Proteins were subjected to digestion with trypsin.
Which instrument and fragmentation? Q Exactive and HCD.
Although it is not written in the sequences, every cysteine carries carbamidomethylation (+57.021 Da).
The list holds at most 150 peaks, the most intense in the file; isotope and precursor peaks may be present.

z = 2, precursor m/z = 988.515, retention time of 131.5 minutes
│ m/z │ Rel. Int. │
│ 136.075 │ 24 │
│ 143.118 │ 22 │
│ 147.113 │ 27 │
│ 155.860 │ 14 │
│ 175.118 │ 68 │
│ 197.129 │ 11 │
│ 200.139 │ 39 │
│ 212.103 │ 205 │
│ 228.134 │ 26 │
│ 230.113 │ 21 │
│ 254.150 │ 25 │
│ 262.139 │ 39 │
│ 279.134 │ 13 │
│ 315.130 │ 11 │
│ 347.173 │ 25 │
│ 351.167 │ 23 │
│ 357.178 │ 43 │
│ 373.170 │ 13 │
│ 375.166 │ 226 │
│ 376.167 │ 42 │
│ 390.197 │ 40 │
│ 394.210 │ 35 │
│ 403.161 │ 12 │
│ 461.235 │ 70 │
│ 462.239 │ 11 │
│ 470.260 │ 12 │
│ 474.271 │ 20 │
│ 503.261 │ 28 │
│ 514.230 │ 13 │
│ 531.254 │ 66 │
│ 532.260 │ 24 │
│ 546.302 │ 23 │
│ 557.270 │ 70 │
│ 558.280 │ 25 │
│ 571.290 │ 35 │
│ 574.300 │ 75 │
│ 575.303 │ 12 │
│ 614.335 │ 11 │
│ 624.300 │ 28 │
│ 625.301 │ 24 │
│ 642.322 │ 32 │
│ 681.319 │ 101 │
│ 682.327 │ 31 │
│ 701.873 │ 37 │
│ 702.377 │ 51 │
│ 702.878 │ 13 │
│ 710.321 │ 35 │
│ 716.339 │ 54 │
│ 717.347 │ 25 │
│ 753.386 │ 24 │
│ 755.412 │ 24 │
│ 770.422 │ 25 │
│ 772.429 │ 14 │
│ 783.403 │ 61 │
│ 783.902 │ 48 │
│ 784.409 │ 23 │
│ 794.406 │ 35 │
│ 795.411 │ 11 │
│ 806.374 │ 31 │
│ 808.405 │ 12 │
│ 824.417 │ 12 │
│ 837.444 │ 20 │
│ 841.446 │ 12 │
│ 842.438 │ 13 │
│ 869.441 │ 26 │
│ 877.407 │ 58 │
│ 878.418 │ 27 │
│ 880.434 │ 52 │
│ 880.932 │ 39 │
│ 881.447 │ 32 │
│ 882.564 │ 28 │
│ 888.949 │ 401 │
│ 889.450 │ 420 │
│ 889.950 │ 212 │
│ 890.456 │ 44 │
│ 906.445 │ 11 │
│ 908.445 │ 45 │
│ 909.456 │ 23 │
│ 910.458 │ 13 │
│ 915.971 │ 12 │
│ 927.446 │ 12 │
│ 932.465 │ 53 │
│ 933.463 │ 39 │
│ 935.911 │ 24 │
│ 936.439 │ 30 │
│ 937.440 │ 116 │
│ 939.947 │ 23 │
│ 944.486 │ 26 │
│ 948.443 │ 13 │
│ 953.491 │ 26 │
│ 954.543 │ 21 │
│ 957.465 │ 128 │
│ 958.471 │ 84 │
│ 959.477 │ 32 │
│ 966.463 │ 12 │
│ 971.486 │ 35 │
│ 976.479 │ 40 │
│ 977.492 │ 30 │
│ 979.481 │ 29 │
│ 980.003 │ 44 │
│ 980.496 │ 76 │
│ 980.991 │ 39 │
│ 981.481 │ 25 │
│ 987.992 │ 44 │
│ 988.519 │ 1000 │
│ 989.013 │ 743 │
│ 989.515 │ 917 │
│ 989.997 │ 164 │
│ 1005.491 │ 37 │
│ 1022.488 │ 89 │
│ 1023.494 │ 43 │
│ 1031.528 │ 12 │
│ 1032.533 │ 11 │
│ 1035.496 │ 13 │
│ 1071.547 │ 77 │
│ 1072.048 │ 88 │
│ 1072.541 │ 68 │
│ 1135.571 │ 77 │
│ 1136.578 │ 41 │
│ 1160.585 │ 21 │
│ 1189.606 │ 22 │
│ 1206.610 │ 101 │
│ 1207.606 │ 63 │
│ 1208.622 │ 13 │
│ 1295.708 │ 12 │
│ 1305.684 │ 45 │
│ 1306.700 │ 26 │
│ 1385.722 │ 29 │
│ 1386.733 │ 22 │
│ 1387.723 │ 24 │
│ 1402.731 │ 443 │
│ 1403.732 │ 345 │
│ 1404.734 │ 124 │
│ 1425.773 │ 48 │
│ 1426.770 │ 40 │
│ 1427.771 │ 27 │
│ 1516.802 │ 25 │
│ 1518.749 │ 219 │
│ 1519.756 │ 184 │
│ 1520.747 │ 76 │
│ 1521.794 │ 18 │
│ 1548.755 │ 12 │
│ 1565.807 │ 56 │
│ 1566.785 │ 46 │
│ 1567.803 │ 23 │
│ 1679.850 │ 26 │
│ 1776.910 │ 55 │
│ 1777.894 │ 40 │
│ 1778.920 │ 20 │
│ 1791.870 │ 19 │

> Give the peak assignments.
* 136.075 = Y immonium
* 147.113 = y1
* 197.129 = int PV
* 200.139 = b2
* 212.103 = int PN
* 228.134 = int LN
* 262.139 = y2
* 315.130 = int AQD
* 373.170 = y3-NH3
* 375.166 = int PNY
* 376.167 = int PNY isotope
* 390.197 = y3
* 394.210 = b4-NH3
* 461.235 = y4
* 462.239 = y4 isotope
* 503.261 = int KPNY
* 546.302 = a5
* 557.270 = b5-NH3
* 571.290 = int PNYPV
* 574.300 = b5
* 575.303 = b5 isotope
* 624.300 = y5
* 642.322 = int PNYPVA
* 681.319 = y6
* 682.327 = y6 isotope
* 701.873 = y13^2
* 702.377 = y13^2 isotope
* 702.878 = y13^2 2nd isotope
* 753.386 = b7-NH3
* 770.422 = b7
* 783.403 = y14^2
* 783.902 = y14^2 isotope
* 784.409 = y14^2 2nd isotope
* 794.406 = y7
* 795.411 = y7 isotope
* 824.417 = b8-NH3
* 841.446 = b8
* 880.434 = y16-NH3^2
* 880.932 = y16-NH3^2 isotope
* 888.949 = y16^2
* 889.450 = y16^2 isotope
* 889.950 = y16^2 2nd isotope
* 890.456 = y16^2 3rd isotope
* 906.445 = b17-H2O^2
* 908.445 = y8
* 909.456 = y8 isotope
* 910.458 = y8 2nd isotope
* 944.486 = y17-NH3^2
* 954.543 = b9
* 980.003 = precursor-NH3^2
* 980.496 = precursor-NH3^2 isotope
* 980.991 = precursor-NH3^2 2nd isotope
* 988.519 = precursor^2
* 989.013 = precursor^2 isotope
* 989.515 = precursor^2 2nd isotope
* 1022.488 = y9
* 1023.494 = y9 isotope
* 1135.571 = y10
* 1136.578 = y10 isotope
* 1206.610 = y11
* 1207.606 = y11 isotope
* 1295.708 = b12
* 1305.684 = y12
* 1385.722 = y13-NH3
* 1386.733 = y13-NH3 isotope
* 1402.731 = y13
* 1403.732 = y13 isotope
* 1404.734 = y13 2nd isotope
* 1548.755 = y14-NH3
* 1565.807 = y14
* 1679.850 = y15
* 1776.910 = y16

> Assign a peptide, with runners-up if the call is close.
AKPNYPVALNNLGYAQDK - 99%

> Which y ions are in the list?
y1, y2, y3, y4, y5, y6, y7, y8, y9, y10, y11, y12, y13, y14, y15 and y16.

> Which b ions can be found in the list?
b2, b5, b7, b8, b9 and b12.

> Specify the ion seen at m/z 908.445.
The peak at m/z 908.445 is the ion y8, which here means the last 8 residues (NLGYAQDK), charge 1+.